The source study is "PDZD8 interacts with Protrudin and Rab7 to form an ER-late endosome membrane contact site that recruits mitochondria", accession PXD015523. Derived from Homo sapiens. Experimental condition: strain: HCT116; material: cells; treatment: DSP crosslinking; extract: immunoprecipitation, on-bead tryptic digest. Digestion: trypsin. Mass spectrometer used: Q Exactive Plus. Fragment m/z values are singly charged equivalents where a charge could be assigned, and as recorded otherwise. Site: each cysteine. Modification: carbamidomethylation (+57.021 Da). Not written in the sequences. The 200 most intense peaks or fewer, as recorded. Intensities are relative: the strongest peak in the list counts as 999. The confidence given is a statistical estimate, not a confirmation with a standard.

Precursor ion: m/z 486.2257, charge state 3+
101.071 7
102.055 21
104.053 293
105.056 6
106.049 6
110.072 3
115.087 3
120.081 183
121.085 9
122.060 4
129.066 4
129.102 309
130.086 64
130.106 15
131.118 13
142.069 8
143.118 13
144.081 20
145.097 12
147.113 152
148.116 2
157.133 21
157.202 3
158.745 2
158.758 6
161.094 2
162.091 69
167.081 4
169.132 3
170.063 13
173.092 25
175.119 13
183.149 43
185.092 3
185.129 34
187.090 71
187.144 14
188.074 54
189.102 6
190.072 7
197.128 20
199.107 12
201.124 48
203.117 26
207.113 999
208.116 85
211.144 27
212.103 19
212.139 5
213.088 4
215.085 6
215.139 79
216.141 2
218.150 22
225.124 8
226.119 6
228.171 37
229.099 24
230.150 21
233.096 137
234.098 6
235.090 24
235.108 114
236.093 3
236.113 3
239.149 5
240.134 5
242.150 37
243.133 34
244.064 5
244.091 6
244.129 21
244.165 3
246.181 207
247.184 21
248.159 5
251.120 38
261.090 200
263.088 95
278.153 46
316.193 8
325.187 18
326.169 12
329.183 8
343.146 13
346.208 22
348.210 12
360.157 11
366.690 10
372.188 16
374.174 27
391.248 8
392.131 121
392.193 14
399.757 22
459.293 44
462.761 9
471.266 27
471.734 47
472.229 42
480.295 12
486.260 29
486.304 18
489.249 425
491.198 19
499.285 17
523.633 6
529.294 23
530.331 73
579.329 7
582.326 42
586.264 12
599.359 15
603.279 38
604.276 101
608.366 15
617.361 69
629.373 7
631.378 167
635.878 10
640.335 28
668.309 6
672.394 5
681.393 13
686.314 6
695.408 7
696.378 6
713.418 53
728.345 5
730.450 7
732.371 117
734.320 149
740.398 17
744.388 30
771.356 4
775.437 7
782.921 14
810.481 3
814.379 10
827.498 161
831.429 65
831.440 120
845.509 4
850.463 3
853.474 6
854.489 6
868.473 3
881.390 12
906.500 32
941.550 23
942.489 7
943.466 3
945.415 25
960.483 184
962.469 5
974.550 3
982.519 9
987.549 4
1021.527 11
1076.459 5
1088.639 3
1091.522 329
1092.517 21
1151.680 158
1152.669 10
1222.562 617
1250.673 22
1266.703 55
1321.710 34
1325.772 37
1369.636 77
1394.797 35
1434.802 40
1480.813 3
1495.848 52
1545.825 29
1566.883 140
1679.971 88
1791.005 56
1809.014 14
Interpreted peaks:
- 147.11: y1 +K
- 278.15: y2 +M
- 392.19: y3 +N
- 489.25: y4 +P
- 604.28: y5 +D
- 732.37: y6 +K
- 366.69: y6 2+
- 831.44: y7 +V
- 960.48: y8 +E
- 1091.52: y9 +M
- 1222.56: y10 +M
- 1369.64: y11 +F
- 235.11: b2 +SF
- 129.10: y1-H2O
- 130.09: y1-NH3
- 586.26: y5-H2O
- 207.11: a2
- 185.09: internal DP-CO
- 212.10: internal PN
- 213.09: internal DP
- 228.17: internal VK
- 233.10: internal ME-CO
- 244.13: internal KD
- 261.09: internal ME
- 263.09: internal MM
- 343.15: internal PNM
- 360.16: internal MEV
- 392.13: internal MME
- 491.20: internal MMEV
- 102.06: E immonium
- 104.05: M immonium
- 120.08: F immonium
- 105.06: M immonium isotope
- 121.09: F immonium isotope
- 130.11: y1-H2O isotope
- 148.12: y1 isotope
- 208.12: a2 isotope
- 234.10: internal ME-CO isotope
- 236.11: b2 isotope
- 1092.52: y9 isotope
Best match: SFMMEVKDPNMK [0.99]
Modified residues: none
Precursor mass error: -0.5 ppm
Intensity explained: 58%
Bond coverage: 11 of 11
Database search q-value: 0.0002
Organism: Homo sapiens
Order not shown by the fragments: none